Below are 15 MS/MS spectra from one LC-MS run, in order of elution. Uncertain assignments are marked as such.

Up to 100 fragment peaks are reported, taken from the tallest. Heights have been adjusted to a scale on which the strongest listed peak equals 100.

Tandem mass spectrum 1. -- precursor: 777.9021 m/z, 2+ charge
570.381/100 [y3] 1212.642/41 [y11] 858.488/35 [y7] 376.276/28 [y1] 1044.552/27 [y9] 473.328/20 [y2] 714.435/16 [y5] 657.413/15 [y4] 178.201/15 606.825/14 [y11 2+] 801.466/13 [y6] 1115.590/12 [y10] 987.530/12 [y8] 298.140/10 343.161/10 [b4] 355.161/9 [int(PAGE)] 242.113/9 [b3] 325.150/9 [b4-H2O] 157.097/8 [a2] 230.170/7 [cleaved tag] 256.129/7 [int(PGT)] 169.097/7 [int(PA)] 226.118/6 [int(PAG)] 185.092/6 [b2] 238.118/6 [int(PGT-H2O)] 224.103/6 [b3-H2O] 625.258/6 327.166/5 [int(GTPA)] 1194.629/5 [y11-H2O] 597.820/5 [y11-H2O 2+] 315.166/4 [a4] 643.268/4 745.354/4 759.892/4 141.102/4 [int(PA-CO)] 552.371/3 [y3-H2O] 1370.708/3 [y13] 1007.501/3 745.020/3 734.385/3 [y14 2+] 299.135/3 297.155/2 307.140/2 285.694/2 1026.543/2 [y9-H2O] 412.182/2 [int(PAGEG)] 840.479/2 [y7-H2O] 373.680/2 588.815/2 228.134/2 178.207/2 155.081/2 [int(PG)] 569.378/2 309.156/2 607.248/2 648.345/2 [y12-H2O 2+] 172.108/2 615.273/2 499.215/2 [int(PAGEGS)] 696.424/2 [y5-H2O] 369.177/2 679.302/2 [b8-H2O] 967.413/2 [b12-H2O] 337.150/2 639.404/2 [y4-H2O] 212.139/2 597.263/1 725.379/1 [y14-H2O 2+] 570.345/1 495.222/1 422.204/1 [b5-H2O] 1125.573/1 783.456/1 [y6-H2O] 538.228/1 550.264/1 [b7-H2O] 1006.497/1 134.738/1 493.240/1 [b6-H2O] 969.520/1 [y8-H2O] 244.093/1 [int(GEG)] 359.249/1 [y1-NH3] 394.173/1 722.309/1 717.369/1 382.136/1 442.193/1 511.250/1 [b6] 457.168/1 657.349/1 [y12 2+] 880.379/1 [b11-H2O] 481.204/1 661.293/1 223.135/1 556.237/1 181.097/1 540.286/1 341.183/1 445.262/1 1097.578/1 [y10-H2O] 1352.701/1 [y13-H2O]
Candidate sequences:
1. SPGTPAGEGSGSPPK[TMT6plex] 99%

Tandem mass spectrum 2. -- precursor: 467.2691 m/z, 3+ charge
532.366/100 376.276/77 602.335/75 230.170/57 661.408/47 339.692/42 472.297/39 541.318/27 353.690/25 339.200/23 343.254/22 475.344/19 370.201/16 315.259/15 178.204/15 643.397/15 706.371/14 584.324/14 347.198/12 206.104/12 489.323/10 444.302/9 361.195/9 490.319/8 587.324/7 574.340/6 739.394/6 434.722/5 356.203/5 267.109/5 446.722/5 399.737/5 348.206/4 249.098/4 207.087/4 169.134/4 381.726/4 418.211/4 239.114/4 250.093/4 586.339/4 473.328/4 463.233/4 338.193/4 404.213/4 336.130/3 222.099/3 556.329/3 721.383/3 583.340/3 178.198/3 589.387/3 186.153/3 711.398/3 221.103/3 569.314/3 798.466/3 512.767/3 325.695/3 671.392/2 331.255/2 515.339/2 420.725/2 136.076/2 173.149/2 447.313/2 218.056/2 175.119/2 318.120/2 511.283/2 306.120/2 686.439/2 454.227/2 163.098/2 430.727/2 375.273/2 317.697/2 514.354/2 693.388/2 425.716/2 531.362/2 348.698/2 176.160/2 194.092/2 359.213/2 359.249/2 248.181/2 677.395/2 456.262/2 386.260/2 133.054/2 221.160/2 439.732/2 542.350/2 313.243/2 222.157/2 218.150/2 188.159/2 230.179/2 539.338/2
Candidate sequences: no reliable match

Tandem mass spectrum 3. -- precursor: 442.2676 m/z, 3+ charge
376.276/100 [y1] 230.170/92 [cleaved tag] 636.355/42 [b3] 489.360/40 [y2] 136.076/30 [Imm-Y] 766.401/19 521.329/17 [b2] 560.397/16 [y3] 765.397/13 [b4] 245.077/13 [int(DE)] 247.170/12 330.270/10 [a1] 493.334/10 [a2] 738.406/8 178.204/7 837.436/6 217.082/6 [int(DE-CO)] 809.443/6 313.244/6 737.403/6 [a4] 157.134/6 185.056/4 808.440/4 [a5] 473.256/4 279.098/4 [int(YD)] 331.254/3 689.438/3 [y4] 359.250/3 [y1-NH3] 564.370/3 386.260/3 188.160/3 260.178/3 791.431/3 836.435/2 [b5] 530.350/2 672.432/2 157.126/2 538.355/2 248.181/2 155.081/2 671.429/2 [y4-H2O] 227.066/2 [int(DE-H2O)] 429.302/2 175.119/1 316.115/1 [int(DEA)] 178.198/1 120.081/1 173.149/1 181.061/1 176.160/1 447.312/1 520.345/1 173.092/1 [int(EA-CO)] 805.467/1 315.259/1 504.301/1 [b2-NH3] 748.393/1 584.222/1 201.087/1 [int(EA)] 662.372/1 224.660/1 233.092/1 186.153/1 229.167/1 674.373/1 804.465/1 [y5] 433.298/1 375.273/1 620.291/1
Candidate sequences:
1. K[TMT6plex]YDEAIK[TMT6plex] 75%

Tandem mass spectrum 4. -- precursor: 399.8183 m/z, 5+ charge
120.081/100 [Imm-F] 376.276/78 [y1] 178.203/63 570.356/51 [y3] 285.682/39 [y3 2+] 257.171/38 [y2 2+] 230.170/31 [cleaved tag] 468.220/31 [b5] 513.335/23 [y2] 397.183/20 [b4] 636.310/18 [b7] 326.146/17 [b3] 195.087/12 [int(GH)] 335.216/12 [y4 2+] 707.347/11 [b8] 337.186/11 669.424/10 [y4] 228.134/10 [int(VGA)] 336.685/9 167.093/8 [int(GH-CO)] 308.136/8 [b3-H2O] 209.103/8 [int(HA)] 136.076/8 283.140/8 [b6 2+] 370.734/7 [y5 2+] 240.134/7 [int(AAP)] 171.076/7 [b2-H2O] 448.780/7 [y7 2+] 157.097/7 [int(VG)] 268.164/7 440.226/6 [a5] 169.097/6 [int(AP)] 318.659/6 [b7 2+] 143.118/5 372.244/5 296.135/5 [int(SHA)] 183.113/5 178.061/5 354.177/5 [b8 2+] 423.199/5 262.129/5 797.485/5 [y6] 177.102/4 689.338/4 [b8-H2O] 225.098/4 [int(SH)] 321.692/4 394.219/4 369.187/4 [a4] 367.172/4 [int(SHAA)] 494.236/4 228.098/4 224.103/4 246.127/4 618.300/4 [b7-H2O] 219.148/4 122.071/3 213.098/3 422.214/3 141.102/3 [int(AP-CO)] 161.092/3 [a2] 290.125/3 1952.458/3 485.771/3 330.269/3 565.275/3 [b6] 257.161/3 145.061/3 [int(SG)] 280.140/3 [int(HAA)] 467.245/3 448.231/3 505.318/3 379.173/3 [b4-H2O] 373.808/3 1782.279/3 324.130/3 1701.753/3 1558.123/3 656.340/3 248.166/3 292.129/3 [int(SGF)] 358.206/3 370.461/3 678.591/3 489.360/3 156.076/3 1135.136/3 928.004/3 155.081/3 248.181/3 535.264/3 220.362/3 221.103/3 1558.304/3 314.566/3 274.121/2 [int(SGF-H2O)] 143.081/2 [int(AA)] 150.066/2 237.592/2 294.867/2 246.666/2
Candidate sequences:
1. TSHAAPAATSGFVGAVGHK[TMT6plex] 99%

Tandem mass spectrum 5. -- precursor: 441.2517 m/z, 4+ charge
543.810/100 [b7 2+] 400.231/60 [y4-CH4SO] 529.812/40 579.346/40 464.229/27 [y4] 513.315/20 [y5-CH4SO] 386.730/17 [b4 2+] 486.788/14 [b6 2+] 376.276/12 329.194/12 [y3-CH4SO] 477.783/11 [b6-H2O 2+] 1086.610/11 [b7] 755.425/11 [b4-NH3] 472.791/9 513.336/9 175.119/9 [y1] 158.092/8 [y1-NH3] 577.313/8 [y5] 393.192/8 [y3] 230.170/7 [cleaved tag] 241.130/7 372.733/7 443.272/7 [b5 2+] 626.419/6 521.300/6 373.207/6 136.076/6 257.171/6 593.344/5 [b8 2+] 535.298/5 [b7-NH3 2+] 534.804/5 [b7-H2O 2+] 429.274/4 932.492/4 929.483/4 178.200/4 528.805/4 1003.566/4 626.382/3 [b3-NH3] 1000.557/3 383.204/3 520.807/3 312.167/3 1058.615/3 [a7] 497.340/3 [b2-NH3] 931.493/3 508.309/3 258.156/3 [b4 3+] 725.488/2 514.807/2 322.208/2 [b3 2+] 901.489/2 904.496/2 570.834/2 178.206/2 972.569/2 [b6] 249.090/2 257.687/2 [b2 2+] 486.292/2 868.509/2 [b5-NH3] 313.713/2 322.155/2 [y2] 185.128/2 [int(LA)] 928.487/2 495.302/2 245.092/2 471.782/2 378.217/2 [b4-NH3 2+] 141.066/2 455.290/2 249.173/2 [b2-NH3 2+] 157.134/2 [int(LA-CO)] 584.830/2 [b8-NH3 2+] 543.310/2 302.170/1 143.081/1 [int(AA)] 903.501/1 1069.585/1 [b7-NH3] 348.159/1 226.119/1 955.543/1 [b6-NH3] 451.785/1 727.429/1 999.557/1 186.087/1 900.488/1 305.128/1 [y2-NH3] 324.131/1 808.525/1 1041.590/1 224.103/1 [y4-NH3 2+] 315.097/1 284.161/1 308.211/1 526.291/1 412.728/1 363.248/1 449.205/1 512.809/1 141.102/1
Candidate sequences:
1. [TMT6plex]-KREELSNVLAAM[Oxidation]R 95%

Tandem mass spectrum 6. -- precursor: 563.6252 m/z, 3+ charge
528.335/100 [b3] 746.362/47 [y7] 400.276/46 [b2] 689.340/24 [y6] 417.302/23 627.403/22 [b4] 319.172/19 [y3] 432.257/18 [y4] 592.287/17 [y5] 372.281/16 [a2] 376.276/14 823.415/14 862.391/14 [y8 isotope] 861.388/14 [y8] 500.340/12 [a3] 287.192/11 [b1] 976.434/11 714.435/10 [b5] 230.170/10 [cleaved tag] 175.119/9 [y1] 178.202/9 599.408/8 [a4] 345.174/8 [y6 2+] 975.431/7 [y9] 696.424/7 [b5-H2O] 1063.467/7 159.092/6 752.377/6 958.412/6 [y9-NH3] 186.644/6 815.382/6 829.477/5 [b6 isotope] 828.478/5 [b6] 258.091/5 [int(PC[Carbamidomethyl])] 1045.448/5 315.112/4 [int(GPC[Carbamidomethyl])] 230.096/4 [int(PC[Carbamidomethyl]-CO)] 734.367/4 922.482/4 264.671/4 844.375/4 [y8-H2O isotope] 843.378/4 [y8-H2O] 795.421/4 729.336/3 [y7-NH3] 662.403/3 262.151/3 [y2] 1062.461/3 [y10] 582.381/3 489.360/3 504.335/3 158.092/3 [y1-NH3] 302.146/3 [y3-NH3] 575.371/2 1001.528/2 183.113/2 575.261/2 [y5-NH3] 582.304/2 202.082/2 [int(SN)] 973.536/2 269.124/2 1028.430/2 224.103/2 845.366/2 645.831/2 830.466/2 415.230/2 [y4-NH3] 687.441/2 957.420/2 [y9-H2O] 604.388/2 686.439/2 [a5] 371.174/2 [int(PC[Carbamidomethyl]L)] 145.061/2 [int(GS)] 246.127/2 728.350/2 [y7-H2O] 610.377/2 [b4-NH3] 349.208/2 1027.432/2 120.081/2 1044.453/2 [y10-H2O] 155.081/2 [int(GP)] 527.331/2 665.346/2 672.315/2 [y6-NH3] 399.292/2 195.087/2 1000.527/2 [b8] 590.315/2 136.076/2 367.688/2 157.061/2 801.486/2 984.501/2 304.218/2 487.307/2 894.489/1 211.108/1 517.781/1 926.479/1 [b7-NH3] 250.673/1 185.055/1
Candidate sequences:
1. [TMT6plex]-GIQVSNN[Deamidated]GPC[Carbamidomethyl]LGSR 99%

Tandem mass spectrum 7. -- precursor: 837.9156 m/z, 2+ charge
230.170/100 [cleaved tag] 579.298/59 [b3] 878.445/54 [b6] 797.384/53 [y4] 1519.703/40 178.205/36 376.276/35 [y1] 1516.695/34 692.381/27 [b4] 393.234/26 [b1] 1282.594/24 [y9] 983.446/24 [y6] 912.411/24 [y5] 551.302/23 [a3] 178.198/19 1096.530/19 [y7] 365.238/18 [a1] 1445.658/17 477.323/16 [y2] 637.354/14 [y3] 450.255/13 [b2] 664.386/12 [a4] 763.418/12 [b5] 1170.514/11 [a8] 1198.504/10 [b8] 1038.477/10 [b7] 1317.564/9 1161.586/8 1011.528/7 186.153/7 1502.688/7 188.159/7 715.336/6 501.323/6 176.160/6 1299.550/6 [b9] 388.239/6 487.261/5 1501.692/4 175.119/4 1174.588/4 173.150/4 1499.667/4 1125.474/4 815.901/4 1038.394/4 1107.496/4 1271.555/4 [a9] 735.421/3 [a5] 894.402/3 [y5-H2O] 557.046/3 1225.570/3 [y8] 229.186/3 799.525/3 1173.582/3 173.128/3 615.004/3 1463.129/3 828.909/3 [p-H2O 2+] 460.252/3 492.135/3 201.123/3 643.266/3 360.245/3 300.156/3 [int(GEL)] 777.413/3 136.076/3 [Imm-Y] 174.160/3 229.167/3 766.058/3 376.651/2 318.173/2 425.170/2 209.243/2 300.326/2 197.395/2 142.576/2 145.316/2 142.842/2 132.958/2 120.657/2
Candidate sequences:
1. [TMT6plex]-YGELADC[Carbamidomethyl]C[Carbamidomethyl]TK[TMT6plex] 99%

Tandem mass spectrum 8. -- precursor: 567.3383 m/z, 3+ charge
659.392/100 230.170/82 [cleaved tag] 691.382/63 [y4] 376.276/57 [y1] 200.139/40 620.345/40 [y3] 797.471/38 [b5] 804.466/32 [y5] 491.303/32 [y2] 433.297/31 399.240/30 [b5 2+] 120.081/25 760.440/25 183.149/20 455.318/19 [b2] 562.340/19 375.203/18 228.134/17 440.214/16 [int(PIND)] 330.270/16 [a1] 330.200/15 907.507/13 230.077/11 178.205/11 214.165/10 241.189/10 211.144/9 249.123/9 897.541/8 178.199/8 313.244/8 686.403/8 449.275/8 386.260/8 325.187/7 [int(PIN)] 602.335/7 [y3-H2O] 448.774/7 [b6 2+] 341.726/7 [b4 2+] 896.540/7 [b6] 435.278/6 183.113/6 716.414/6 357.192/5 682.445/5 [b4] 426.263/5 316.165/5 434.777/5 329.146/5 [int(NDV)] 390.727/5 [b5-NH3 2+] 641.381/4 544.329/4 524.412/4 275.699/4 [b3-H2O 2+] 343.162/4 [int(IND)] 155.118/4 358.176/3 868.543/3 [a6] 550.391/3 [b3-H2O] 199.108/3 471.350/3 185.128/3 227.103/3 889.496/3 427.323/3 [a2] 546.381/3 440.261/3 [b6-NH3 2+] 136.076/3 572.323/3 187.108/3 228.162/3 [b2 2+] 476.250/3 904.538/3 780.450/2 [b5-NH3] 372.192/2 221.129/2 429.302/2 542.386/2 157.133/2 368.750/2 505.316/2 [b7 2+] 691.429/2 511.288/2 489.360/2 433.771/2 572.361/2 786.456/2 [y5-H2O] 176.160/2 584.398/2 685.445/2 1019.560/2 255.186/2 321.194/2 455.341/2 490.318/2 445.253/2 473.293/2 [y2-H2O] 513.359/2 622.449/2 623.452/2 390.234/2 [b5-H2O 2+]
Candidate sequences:
1. K[TMT6plex]PINDVLAEDK[TMT6plex] 95%

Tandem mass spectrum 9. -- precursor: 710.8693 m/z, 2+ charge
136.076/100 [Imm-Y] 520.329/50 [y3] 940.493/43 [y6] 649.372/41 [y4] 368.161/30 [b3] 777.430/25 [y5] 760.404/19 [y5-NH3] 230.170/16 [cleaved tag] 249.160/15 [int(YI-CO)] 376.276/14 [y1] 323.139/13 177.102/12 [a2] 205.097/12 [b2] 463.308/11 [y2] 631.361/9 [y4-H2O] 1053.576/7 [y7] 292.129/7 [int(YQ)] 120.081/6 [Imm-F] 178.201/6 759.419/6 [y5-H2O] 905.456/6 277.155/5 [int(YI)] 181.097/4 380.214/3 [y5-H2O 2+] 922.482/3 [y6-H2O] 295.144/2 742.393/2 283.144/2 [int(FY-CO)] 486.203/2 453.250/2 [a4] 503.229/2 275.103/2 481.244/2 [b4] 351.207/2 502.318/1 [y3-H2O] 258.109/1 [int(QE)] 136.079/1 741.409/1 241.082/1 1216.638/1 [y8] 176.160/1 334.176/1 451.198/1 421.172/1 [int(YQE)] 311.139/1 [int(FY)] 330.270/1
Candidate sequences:
1. GFYIYQEGSK[TMT6plex] 99%

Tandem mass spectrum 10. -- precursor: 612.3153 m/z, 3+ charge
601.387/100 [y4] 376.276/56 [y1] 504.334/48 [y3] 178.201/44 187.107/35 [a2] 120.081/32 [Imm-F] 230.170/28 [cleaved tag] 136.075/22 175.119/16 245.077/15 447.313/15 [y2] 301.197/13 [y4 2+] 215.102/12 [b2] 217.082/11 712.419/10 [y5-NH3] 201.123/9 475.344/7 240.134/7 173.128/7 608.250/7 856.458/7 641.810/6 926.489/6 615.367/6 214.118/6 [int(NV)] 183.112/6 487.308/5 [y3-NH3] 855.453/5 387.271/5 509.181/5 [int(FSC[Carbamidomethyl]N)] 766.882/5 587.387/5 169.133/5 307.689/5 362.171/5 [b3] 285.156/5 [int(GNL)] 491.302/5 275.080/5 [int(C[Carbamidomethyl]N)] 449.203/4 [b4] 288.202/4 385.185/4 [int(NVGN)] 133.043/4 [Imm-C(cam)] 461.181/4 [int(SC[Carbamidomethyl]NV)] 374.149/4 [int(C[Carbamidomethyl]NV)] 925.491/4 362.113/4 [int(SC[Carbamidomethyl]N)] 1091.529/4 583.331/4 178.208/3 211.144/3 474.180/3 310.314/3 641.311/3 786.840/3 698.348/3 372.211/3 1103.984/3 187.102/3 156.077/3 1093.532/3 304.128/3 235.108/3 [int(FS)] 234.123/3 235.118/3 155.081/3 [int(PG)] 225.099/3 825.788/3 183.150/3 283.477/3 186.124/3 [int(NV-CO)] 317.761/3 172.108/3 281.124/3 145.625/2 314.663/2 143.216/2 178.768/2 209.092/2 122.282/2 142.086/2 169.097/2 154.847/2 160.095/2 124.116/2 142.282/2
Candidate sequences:
1. DVFSC[Carbamidomethyl]NVGNLQPGAK[TMT6plex] 99%

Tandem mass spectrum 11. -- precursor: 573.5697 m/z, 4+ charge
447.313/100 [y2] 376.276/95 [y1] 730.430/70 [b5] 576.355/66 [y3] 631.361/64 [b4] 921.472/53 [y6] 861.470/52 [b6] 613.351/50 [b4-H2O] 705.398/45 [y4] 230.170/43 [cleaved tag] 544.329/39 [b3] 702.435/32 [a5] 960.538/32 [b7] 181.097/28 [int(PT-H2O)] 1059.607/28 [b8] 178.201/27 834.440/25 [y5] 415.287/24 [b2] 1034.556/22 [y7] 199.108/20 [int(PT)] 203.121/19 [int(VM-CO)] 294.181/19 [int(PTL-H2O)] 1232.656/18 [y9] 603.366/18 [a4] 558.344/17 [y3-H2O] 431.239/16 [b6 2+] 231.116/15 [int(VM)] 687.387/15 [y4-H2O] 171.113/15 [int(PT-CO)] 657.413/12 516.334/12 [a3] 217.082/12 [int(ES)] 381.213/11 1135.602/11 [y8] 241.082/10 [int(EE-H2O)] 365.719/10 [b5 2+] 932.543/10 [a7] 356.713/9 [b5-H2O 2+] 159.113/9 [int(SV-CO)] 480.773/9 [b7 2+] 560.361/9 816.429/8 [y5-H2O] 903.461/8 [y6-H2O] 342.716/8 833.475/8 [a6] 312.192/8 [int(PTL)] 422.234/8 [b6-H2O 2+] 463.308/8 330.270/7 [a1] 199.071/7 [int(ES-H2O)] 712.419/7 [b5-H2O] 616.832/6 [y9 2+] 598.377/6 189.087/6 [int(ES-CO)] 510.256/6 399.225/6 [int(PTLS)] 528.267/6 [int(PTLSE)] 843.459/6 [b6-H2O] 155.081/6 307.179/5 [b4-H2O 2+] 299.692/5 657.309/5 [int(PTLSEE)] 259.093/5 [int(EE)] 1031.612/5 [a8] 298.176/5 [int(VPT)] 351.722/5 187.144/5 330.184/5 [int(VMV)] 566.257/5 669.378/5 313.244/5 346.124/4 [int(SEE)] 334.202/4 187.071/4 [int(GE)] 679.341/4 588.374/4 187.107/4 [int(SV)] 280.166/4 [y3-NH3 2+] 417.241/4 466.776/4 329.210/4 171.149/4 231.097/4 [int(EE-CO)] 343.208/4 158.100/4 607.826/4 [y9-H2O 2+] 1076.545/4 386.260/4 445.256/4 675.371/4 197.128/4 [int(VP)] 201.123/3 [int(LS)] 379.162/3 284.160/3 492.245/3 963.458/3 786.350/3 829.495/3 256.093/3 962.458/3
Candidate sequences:
1. K[TMT6plex]GESVMVVPTLSEEEAK[TMT6plex] 98%

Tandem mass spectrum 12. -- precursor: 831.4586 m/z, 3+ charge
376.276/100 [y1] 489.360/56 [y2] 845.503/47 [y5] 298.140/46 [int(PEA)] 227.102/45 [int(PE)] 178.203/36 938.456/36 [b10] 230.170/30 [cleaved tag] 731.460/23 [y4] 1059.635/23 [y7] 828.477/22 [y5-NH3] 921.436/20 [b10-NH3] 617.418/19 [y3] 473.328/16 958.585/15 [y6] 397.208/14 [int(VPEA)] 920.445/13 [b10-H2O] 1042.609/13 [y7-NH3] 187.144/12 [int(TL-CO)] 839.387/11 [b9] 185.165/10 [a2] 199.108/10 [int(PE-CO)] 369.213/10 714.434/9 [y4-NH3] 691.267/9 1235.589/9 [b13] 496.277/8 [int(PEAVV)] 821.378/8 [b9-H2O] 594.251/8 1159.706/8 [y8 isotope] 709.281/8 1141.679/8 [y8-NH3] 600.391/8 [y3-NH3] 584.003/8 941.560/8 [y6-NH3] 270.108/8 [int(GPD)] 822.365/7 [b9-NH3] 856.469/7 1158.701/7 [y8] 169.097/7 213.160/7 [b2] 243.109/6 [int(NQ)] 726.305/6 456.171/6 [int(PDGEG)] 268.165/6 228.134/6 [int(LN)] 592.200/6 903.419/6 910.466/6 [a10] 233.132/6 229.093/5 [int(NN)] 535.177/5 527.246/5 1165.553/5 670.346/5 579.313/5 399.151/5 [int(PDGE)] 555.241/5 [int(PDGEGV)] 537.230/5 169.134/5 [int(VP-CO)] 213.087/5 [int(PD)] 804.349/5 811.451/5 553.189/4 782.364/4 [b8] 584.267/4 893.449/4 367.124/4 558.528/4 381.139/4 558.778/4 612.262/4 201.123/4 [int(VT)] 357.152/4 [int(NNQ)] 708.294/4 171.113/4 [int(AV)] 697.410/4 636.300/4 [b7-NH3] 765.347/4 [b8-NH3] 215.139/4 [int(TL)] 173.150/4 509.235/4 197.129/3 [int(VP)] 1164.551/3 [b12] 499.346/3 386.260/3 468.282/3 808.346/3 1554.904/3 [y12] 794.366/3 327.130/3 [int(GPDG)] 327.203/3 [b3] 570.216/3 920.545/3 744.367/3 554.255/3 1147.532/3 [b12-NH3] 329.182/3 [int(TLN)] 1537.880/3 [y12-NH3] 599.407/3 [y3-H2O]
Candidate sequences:
1. VLNGPDGEGVPEAVVTLNNQIK[TMT6plex] 99%

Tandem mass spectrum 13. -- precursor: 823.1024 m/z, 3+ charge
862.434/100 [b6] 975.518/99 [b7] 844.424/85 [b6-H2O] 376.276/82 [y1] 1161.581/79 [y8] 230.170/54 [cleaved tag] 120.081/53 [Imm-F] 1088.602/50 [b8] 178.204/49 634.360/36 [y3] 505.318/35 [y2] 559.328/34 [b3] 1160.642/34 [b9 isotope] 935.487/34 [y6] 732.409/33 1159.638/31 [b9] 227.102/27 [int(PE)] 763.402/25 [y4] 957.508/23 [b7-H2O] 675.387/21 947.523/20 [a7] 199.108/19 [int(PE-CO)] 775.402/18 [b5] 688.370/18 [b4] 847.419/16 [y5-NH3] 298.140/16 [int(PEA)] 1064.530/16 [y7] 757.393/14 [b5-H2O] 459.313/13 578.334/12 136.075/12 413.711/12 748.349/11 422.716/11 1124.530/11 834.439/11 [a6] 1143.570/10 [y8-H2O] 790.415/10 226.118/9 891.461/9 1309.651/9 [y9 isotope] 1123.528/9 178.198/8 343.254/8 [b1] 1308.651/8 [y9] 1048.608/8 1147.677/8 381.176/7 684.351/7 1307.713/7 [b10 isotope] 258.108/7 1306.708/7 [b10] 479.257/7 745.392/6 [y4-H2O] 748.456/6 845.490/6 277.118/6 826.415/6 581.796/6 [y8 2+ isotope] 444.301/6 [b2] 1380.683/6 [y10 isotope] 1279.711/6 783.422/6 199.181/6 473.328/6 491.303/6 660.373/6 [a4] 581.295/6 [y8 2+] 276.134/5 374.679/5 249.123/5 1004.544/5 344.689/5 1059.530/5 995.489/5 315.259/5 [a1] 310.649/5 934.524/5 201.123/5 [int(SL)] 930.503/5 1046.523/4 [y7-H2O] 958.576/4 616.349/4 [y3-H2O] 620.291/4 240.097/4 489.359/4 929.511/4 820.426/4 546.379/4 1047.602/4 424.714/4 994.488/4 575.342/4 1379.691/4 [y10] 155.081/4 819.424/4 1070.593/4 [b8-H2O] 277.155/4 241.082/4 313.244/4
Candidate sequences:
1. [TMT6plex]-LTDESSLLAFPEATEEEK[TMT6plex] 98%

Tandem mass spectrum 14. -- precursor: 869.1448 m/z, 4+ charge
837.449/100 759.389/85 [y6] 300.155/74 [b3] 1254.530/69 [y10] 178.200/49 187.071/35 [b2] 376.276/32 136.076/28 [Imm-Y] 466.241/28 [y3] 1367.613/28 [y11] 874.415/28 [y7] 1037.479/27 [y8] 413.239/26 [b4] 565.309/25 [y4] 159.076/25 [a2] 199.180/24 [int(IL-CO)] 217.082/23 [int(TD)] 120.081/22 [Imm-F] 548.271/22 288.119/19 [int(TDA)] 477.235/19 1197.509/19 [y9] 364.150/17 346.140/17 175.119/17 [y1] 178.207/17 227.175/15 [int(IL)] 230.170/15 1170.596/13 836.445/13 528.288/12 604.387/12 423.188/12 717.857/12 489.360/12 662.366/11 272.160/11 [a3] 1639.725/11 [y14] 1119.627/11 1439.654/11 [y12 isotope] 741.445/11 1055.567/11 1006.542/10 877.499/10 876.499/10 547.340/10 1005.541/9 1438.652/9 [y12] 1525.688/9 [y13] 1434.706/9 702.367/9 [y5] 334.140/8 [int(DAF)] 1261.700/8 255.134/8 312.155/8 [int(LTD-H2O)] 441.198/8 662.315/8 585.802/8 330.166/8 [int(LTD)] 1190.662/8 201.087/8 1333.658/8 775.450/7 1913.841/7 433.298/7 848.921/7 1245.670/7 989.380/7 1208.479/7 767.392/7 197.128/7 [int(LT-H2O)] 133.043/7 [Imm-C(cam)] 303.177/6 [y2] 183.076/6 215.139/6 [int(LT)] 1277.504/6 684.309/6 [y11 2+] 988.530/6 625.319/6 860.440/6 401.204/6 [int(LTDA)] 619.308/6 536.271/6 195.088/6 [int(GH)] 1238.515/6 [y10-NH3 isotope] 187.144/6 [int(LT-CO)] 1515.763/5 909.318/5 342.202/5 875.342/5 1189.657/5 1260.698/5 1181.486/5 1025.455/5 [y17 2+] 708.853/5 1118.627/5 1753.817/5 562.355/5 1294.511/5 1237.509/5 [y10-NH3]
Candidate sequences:
1. DAILLTDAFDFSDHC[Carbamidomethyl]LNSALGC[Carbamidomethyl]YDGHVYQR 99%

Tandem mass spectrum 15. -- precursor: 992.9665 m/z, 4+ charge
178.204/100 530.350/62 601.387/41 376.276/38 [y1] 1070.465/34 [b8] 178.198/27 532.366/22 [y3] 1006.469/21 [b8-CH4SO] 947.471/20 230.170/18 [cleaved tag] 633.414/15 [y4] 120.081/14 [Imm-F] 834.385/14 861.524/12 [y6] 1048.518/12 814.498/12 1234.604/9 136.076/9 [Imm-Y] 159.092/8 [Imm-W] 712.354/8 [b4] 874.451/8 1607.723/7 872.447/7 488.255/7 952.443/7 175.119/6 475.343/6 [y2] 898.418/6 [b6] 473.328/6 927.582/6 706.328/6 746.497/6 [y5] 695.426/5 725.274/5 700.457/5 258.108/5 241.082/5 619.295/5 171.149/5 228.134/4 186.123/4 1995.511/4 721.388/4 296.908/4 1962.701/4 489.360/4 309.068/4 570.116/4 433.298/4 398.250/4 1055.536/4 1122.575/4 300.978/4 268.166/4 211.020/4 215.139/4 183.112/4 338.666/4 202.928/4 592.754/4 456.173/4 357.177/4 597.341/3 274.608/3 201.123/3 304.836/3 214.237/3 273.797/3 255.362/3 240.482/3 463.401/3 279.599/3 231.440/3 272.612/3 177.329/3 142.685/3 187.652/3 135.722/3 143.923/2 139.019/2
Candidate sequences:
1. [TMT6plex]-M[Oxidation]ATYGEGDPTDNAQDFYDWLQETDVDLTGVK[TMT6plex] 90%

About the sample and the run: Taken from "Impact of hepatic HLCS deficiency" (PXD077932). The sample analysed here came from Mus musculus. Conditions of this sample: run type: fraction series; material: liver; genotype: Hlcs floxed; time: 24 h fasted; tmt mix: eGFP-injected control and iCre-injected Hlcs liver knockout; fraction: 15. The proteins had been digested by trypsin. The mass spectrometer used was Orbitrap Fusion Lumos, with HCD as the fragmentation method.